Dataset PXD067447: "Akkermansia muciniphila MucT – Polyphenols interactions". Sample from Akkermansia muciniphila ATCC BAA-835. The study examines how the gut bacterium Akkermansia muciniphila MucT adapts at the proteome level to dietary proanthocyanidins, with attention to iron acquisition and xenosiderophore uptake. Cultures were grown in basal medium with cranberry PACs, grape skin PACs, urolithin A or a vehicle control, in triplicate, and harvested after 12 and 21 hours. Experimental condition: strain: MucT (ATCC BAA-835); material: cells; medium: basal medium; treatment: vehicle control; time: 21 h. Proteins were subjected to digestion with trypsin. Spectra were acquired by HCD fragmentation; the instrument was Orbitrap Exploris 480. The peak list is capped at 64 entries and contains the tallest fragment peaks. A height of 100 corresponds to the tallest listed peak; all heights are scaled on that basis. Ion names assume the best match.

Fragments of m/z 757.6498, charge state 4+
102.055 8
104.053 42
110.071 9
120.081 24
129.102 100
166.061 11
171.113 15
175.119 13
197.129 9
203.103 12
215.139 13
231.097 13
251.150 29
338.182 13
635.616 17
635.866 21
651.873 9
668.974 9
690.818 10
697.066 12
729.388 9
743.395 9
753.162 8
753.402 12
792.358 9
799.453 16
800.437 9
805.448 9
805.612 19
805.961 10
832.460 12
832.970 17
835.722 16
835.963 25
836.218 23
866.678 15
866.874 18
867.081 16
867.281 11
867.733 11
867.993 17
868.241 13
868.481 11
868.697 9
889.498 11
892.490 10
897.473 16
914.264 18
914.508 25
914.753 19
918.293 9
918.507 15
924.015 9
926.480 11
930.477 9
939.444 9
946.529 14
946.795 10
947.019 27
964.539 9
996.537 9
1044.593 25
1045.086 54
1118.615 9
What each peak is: 175.12 -> y1 +R | 651.87 -> y11(2+) | 832.97 -> y14(2+) +FSK | 889.50 -> y15(2+) +L | 947.02 -> y16(2+) +D | 996.54 -> y17(2+) +V | 1045.09 -> y18(2+) +P | 697.07 -> y18(3+) | 1118.62 -> y19(2+) +F | 897.47 -> y23(3+) | 926.48 -> y24(3+) +S | 251.15 -> b2 +IH | 338.18 -> b3 +S | 792.36 -> b7 | 939.44 -> b8 +F | 753.40 -> parent-NH3(4+) | 102.06 -> immonium E | 104.05 -> immonium M | 110.07 -> immonium H | 120.08 -> immonium F
Peptide candidates:
#1 IHSPNENFPVDLFSKGIDMSQ[+0.9840]ILLRR | medium, 75%
Measured neutral mass: 3026.570 Da